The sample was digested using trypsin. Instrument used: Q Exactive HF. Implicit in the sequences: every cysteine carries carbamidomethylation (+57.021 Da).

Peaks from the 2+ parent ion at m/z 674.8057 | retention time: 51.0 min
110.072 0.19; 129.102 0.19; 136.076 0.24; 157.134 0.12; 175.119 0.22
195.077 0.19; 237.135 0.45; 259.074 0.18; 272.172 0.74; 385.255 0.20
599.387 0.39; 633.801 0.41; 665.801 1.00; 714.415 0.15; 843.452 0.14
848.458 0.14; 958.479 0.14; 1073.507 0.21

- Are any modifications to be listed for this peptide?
  Yes, as follows: oxidation on M2.

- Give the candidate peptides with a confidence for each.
  1. QM(ox)DDEDTLLPR (prob. 0.99)

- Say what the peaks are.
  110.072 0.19 unassigned; 129.102 0.19 unassigned; 136.076 0.24 unassigned; 157.134 0.12 unassigned; 175.119 0.22 y1+
195.077 0.19 unassigned; 237.135 0.45 unassigned; 259.074 0.18 b2-NH3+; 272.172 0.74 y2+; 385.255 0.20 y3+
599.387 0.39 y5+; 633.801 0.41 unassigned; 665.801 1.00 p-H2O++; 714.415 0.15 y6+; 843.452 0.14 y7+
848.458 0.14 unassigned; 958.479 0.14 y8+; 1073.507 0.21 y9+

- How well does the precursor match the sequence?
  Taking 674.8061 as the calculated m/z, the error equals -0.6 ppm.

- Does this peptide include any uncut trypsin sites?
  Count: 0.